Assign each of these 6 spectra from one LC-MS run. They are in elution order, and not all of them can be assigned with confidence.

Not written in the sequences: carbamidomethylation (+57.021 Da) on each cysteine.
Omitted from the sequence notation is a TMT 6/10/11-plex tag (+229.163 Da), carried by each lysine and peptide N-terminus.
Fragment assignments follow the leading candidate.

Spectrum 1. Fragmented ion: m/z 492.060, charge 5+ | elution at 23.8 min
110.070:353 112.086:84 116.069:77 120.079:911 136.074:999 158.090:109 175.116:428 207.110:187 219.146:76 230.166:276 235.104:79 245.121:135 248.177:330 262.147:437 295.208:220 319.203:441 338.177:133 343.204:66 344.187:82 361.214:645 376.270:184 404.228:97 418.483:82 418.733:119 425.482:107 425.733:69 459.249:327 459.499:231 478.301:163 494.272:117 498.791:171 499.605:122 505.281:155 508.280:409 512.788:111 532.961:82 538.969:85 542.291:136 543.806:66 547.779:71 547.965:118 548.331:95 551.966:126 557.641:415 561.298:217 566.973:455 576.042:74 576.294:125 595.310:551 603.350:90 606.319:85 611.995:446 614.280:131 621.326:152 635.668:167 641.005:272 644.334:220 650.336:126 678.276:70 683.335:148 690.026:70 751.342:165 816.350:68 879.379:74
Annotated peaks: {"y1+": 175.116, "y2+": 262.147, "y3+": 361.214, "y4+": 508.280, "y5+": 595.310, "y13++": 751.342, "b4++": 478.301, "b4+++": 319.203, "b9+++": 505.281, "b10+++": 547.965, "b11+++": 566.973, "b12+++": 621.326, "b13+++": 650.336, "y1-NH3+": 158.090, "y2-NH3+": 245.121, "y3-H2O+": 343.204, "y3-NH3+": 344.187, "int(SF-CO)": 207.110, "int(SF)": 235.104, "Imm-R-NH3": 112.086, "Imm-F": 120.079, "Imm-Y": 136.074, "tag ion": 230.166}
Best hit: RPKDSEREGQGYSFVSR, good
Formula: C100[13C]8H172N30[15N]2O33
Calculated monoisotopic mass: 2455.2974 Da
Backbone bonds with an ion: 9 of 16
Order taken from the database: R1-D4, S5-G9

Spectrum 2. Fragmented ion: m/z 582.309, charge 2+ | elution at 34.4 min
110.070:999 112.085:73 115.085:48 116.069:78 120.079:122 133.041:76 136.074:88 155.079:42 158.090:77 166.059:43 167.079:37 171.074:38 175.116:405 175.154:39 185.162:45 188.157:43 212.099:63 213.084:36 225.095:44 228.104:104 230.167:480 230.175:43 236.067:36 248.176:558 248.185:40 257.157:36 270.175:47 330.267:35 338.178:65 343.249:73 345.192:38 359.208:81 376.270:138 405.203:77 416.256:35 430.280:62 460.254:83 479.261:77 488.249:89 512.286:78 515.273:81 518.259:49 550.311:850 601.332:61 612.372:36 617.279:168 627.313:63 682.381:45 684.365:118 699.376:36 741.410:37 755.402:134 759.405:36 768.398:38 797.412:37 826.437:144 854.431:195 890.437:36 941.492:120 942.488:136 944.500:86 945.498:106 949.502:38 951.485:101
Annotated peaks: {"y1+": 175.116, "y4+": 416.256, "b1+": 359.208, "b2+": 488.249, "b3+": 601.332, "b6+": 890.437, "y1-NH3+": 158.090, "y2-NH3+": 257.157, "y6-CH4SO+": 612.372, "b4-CH4SO+": 684.365, "b5-CH4SO+": 755.402, "b6-CH4SO+": 826.437, "a2+": 460.254, "prec-CH4SO++": 550.311, "Imm-R-NH3": 112.085, "tag ion": 230.167}
Best hit: EELM(ox)AAVR, fair

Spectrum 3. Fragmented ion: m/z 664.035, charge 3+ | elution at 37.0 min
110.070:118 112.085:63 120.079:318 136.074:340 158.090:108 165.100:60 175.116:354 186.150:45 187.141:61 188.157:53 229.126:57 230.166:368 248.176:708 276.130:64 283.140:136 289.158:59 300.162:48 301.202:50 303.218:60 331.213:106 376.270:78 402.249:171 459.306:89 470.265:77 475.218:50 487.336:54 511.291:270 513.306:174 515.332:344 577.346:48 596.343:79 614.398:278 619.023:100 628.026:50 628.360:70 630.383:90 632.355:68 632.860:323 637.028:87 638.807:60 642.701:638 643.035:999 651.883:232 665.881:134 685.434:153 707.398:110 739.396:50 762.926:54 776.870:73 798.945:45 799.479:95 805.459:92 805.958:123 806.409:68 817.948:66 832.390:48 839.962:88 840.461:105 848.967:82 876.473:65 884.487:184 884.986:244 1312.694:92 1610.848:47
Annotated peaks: none
Best hit: unidentified

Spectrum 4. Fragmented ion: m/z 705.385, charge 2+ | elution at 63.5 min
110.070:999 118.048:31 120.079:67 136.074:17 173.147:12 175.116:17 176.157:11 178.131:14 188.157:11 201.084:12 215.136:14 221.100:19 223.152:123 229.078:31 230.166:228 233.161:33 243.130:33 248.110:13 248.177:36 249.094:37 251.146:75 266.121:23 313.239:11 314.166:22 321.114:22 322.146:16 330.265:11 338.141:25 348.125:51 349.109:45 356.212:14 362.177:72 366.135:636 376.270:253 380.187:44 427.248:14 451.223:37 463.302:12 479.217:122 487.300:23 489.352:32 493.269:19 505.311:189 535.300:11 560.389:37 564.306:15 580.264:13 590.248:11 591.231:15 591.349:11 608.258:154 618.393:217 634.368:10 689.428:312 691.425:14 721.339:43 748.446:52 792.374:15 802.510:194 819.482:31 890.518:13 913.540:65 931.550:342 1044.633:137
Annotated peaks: none
Best hit: unknown

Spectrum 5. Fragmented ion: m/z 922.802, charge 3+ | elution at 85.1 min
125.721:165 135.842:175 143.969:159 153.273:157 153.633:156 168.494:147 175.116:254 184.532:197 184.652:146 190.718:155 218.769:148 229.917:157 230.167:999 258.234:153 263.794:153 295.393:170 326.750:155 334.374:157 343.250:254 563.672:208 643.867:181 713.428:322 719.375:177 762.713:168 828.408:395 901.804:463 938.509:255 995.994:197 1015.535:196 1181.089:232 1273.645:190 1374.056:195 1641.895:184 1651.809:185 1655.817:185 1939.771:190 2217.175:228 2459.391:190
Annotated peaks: none
Best hit: no reliable match

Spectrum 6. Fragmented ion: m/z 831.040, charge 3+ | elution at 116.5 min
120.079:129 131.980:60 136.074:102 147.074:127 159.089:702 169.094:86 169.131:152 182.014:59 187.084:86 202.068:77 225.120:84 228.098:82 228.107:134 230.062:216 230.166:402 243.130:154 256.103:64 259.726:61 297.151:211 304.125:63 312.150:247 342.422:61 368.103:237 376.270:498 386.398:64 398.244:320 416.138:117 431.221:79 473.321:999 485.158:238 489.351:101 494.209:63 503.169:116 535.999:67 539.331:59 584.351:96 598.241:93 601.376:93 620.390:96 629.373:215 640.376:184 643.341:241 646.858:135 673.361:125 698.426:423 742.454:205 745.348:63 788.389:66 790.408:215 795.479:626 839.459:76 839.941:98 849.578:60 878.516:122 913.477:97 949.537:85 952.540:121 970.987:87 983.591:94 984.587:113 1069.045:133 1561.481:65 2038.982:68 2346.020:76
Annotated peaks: none
Best hit: no confident match

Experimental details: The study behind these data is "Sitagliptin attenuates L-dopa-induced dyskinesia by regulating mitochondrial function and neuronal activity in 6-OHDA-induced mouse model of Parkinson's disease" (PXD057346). organism=Mus musculus. Experimental condition: run type: fraction series; material: striatum; mixed conditions: vehicle + L-dopa and sitagliptin + L-dopa; fraction: fraction 01. Enzyme used for proteolysis: trypsin. The mass spectrometer used was Orbitrap Exploris 240, with HCD as the fragmentation method.